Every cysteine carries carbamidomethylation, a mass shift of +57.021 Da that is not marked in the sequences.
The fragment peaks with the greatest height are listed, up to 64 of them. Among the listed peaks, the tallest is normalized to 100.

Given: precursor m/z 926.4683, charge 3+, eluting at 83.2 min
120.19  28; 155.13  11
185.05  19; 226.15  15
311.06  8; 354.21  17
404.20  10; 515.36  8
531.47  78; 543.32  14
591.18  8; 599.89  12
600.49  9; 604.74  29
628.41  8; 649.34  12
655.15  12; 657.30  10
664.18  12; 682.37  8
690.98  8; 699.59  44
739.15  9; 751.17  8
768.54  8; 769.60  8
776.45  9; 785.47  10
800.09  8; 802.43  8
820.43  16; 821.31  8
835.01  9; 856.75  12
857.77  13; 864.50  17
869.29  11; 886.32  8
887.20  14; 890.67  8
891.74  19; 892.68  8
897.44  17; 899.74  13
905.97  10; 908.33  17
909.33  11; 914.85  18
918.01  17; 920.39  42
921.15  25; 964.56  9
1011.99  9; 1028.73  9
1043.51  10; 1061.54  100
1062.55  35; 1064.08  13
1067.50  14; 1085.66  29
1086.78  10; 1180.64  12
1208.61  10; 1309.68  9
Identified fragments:
- 404.20: y3
- 820.43: y7
- 964.56: y9
- 1061.54: y10
- 531.47: y10 2+
- 1208.61: y11
- 1309.68: y12
- 690.98: y13 2+
- 185.05: b2
- 628.41: b6
- 899.74: b9
- 1028.73: b10
- 1085.66: b11
- 664.18: b13 2+
- 699.59: b14 2+
- 785.47: b16 2+
- 802.43: y7-H2O
- 1043.51: y10-H2O
- 768.54: b8-H2O
- 1180.64: b12-H2O
- 776.45: b16-H2O 2+
- 920.39: p-H2O 3+
- 120.19: Imm-F
- 821.31: y7 M+1
- 1062.55: y10 M+1
- 1086.78: b11 M+1
Suggested sequence: LALNTDGTLEGLQAATFPGSSETVQEK
Match confidence: firm
Also possible: n/a
PTMs: none
Elemental formula: C119H193N31O45
Monoisotopic mass: 2776.3767 Da
Mass error: +2.3 ppm
Matched intensity: 54%
Cleavages seen: 13 of 26
Source protein: Elongation factor Ts (tsf, A9W4G4)
Protein positions: 99-125
Taxon: Methylorubrum extorquens
Observed mass: 2776.383 Da

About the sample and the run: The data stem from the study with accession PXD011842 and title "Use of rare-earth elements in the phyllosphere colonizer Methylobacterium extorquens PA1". Sampled organism(s): Methylorubrum extorquens PA1. Conditions of this sample: strain: PA1; material: bacterial cells; setting: in planta (Arabidopsis thaliana phyllosphere). The protease used was trypsin. Precursors were fragmented using HCD; instrument: Orbitrap Fusion. Low-resolution MS/MS; allow 0.5 m/z on fragment masses.